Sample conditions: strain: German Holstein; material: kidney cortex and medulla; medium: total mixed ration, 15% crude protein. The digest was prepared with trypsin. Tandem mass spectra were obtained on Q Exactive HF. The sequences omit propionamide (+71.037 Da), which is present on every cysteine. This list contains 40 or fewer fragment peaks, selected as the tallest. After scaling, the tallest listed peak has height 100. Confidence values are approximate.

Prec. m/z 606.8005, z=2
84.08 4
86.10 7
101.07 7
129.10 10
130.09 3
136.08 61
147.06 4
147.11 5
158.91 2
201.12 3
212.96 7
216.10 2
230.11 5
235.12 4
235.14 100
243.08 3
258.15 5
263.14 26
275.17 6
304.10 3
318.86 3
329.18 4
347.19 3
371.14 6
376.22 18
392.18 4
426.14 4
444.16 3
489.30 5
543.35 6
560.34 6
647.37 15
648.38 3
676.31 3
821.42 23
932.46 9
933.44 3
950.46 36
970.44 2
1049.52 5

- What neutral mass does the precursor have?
  Applying (m/z − 1.00728) × 2 yields 1211.586 Da.

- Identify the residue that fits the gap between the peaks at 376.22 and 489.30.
  Gap 113.08: leucine or isoleucine (L/I), residue mass 113.08.

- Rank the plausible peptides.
  YVECSALTQK, probability 0.99

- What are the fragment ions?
  84.08 K-17 immonium | 86.10 L/I immonium | 101.07 Q immonium | 129.10 y1-18 | 130.09 y1-17 | 136.08 Y immonium | 147.11 y1 | 230.11 internal-TQ | 235.14 a2 | 258.15 y2-17 | 263.14 b2 | 275.17 y2 | 304.10 internal-EC | 376.22 y3 | 392.18 b3 | 489.30 y4 | 560.34 y5 | 647.37 y6 | 821.42 y7 | 932.46 y8-18 | 933.44 y8-17 | 950.46 y8 | 1049.52 y9